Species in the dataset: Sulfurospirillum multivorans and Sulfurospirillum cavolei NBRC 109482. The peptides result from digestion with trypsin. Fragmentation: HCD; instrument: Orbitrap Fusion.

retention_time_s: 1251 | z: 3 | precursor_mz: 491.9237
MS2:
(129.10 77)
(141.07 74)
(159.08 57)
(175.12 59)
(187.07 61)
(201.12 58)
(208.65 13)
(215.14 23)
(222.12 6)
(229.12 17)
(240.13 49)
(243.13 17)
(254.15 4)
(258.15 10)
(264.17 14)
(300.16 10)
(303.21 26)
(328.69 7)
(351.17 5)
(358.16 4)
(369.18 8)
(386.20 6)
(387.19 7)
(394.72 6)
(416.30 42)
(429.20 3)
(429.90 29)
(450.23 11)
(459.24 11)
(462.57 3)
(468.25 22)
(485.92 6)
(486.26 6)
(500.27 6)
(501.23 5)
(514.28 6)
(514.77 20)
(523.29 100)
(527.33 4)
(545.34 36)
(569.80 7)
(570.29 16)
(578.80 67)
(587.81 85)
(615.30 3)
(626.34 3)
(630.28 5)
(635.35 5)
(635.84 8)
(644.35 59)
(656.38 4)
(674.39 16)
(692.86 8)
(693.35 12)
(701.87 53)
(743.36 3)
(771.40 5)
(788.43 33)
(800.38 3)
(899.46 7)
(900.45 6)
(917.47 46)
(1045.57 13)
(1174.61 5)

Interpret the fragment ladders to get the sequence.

For the precursor at m/z 491.9237 in charge state 3+, the neutral mass is 1472.749 Da.

y series read C-terminus first; origin at water plus a proton (19.018):
y1 175.12: +156.10 = R
y2 303.21: +128.09 = K
y3 416.30: +113.09 = L/I
y4 545.34: +129.04 = E
y5 674.39: +129.05 = E
y6 788.43: +114.04 = N
y7 917.47: +129.04 = E
y8 1045.57: +128.10 = K
y9 1174.61: +129.04 = E
From the last y ion to the whole peptide (MH+): 299.15 = a gap that could be L/I + W

b ladder as read from the N-terminus, with a proton (1.007) as the base:
b(n) 187.07: +186.06 = a gap that could be W, or A + D, or E + G
b(n) 300.16: +113.09 = L/I
b(n) 429.20: +129.04 = E
b(n) 800.38: +371.18 = an unread stretch

So far the sequence reads (186.06 Da)LEKENEELKR, with masses in place of the unread parts. Each L may be isoleucine.

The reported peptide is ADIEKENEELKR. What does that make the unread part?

AD accounts for the 186.06 gap (calc. 186.064).
The whole peptide comes to 1472.747 Da, against 1472.749 measured.

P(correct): 99%
Fragment ions:
523.29 y8²⁺
587.81 y9²⁺
578.80 y9-H2O²⁺
187.07 b2
175.12 y1
644.35 y10²⁺
201.12 internal DI-CO
159.08 a2
701.87 y11²⁺
240.13 internal EK-H2O
917.47 y7
416.30 y3
545.34 y4
788.43 y6
429.90 y10³⁺
303.21 y2
215.14 internal IE-CO
468.25 y11³⁺
514.77 y8-NH3²⁺
229.12 internal DI
243.13 internal IE
674.39 y5
264.17 y4-H2O²⁺
1045.57 y8
208.65 y3²⁺
693.35 y11-NH3²⁺
450.23 y7-H2O²⁺
459.24 y7²⁺
258.15 internal EK
300.16 b3
369.18 internal EKE-H2O
635.84 y10-NH3²⁺
692.86 y11-H2O²⁺
387.19 internal EKE
328.69 y5-H2O²⁺
899.46 y7-H2O
900.45 y7-NH3
514.28 y8-H2O²⁺
386.20 y6-NH3²⁺
394.72 y6²⁺
486.26 internal DIEK
500.27 internal IEKE
485.92 parent-H2O³⁺
1174.61 y9
635.35 y10-H2O²⁺
771.40 y6-NH3
501.23 internal EKEN
656.38 y5-H2O
358.16 internal DIE
527.33 y4-H2O
800.38 b7
429.20 b4